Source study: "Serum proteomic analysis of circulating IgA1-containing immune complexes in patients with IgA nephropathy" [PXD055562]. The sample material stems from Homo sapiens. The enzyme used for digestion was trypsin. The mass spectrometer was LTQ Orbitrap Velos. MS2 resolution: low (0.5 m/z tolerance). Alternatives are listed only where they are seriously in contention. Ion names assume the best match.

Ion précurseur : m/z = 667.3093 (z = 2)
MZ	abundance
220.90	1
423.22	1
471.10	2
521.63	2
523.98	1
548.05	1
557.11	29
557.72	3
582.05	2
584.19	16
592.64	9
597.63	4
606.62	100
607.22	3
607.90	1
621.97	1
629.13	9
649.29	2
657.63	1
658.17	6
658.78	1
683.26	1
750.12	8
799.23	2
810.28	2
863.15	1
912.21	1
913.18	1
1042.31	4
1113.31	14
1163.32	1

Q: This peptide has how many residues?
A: Peptide length = 13 residues.

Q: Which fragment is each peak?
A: 220.90: y2, 523.98: y5, 750.12: y7, 582.05: y11++, 471.10: b5, 584.19: b6, 810.28: b8, 1042.31: b10, 1113.31: b11, 557.11: b11++, 606.62: b12++, 597.63: b12-H2O++, 658.17: prec-H2O++

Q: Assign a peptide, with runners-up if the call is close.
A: AVGDKLPECEAVC
Chance of being right: 99%